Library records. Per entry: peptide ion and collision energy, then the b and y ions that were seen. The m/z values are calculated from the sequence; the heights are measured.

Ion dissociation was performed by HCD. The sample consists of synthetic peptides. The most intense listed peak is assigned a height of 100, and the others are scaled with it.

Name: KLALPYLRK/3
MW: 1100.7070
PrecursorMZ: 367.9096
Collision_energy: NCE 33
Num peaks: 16
147.113 4 y1+
208.653 1 y3++
242.186 3 b2+
290.184 1 y4++
303.214 12 y2+
313.223 18 b3+
338.711 48 y5++
395.253 4 y6++
416.298 65 y3+
426.307 33 b4+
487.313 1 y8++
523.360 4 b5+
579.361 86 y4+
676.414 100 y5+
789.498 7 y6+
860.535 7 y7+

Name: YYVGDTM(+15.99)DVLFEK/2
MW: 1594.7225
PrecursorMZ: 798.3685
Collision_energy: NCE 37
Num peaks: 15
147.113 25 y1+
276.155 29 y2+
327.134 100 b2+
423.224 60 y3+
426.202 2 b3+
483.224 1 b4+
499.747 2 y8++
536.308 58 y4+
635.376 26 y5+
750.403 18 y6+
897.439 5 y7+
998.486 6 y8+
1113.513 3 y9+
1170.535 18 y10+
1269.603 6 y11+

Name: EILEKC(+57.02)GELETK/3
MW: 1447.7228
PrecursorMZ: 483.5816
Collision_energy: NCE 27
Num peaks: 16
147.113 5 y1+
243.134 18 b2+
245.647 2 y4++
248.160 23 y2+
377.203 7 y3+
418.695 3 y7++
482.742 55 y8++
490.287 20 y4+
547.263 58 y9++
603.805 100 y10++
619.330 5 y5+
660.347 3 y11++
676.351 15 y6+
836.382 21 y7+
959.450 3 b8+
964.477 6 y8+

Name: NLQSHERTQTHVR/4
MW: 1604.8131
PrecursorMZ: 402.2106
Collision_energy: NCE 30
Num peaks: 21
175.119 27 y1+
206.127 9 y3++
228.134 7 b2+
256.651 4 y4++
274.187 22 y2+
299.839 4 y7+++
342.853 4 y8+++
388.539 71 y9+++
411.246 20 y3+
417.550 100 y10+++
443.225 9 b4+
449.254 20 y7++
460.236 9 y11+++
497.931 13 y12+++
512.294 18 y4+
513.776 78 y8++
582.305 67 y9++
625.821 69 y10++
640.353 2 y5+
689.850 16 y11++
741.400 4 y6+

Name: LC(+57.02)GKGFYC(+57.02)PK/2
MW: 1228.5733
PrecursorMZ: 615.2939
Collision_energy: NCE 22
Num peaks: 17
147.113 12 y1+
244.166 94 y2+
274.122 58 b2+
331.143 14 b3+
386.178 5 y6++
404.196 12 y3+
459.238 20 b4+
478.737 28 y8++
558.752 100 y9++
567.260 8 y4+
663.328 7 b6+
714.328 6 y5+
771.349 72 y6+
826.392 8 b7+
899.444 9 y7+
956.466 82 y8+
986.422 35 b8+

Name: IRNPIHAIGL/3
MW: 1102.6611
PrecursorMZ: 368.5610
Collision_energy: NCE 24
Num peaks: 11
132.102 16 y1+
189.123 12 y2+
366.219 73 b6++
384.235 4 b3+
401.738 86 b7++
458.280 15 b8++
486.791 100 b9++
510.303 1 y5+
594.372 15 b5+
731.431 3 b6+
802.468 3 b7+

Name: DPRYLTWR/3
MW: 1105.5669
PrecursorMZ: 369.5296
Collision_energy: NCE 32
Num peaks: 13
175.119 62 y1+
185.098 4 b3++
231.627 3 y3++
266.629 2 b4++
288.169 1 y4++
361.198 63 y2+
369.188 27 b3+
447.751 10 y6++
462.246 100 y3+
496.277 20 y7++
532.251 13 b4+
575.330 11 y4+
738.393 8 y5+

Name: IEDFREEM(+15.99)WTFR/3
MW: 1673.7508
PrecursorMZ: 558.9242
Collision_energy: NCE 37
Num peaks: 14
175.119 74 y1+
243.134 30 b2+
305.161 26 y4++
322.187 26 y2+
358.161 4 b3+
423.235 30 y3+
609.314 43 y4+
659.306 100 y9++
677.293 13 b10++
716.819 48 y10++
756.350 9 y5+
781.341 48 y11++
919.416 9 b7+
1014.435 9 y7+

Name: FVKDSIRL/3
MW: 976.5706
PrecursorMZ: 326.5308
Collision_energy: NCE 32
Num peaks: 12
132.102 1 y1+
247.144 2 b2+
288.203 24 y2+
366.224 14 y6++
375.239 12 b3+
401.287 10 y3+
415.758 1 y7++
488.319 45 y4+
490.266 33 b4+
577.298 1 b5+
603.346 100 y5+
731.441 19 y6+

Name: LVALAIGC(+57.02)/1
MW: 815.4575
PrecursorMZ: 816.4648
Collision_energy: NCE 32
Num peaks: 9
179.048 16 y1+
213.160 27 b2+
236.070 45 y2+
284.197 100 b3+
349.154 21 y3+
397.281 43 b4+
420.191 9 y4+
468.318 73 b5+
581.402 7 b6+

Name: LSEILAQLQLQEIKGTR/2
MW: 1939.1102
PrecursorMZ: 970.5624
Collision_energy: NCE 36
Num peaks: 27
175.119 13 y1+
201.123 23 b2+
276.167 3 y2+
330.166 100 b3+
333.188 29 y3+
443.250 40 b4+
461.283 25 y4+
472.780 1 y8++
556.334 7 b5+
574.367 28 y5+
593.351 2 y10++
627.371 6 b6+
657.380 2 y11++
692.899 2 y12++
703.410 18 y6+
749.441 1 y13++
755.430 6 b7+
831.468 29 y7+
868.514 2 b8+
944.552 36 y8+
1072.611 51 y9+
1185.695 55 y10+
1313.754 44 y11+
1366.758 1 b12+
1384.791 61 y12+
1497.875 31 y13+
1610.959 3 y14+

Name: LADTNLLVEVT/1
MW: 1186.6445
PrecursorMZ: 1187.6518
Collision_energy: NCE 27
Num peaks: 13
300.155 3 b3+
348.177 1 y3+
401.203 6 b4+
447.245 1 y4+
515.246 41 b5+
560.329 3 y5+
628.330 100 b6+
673.413 2 y6+
741.414 68 b7+
787.456 1 y7+
840.483 52 b8+
969.525 53 b9+
1068.594 26 b10+

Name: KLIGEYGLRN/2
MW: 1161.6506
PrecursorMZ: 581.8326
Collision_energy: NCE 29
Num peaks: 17
133.061 3 y1+
242.186 34 b2+
289.162 5 y2+
355.270 35 b3+
402.246 2 y3+
412.292 3 b4+
459.267 15 y4+
461.243 5 y8++
515.806 16 b9++
517.785 2 y9++
541.334 10 b5+
622.331 27 y5+
704.398 3 b6+
751.373 10 y6+
808.395 79 y7+
921.479 100 y8+
1034.563 44 y9+

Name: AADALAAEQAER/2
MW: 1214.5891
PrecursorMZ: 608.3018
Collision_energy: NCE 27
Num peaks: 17
143.081 11 b2+
175.119 5 y1+
258.108 32 b3+
304.162 3 y2+
329.146 38 b4+
375.199 5 y3+
442.230 24 b5+
444.233 4 y8++
503.257 12 y4+
513.267 15 b6+
584.304 3 b7+
632.300 20 y5+
703.337 62 y6+
774.374 100 y7+
887.458 29 y8+
958.495 8 y9+
1073.522 12 y10+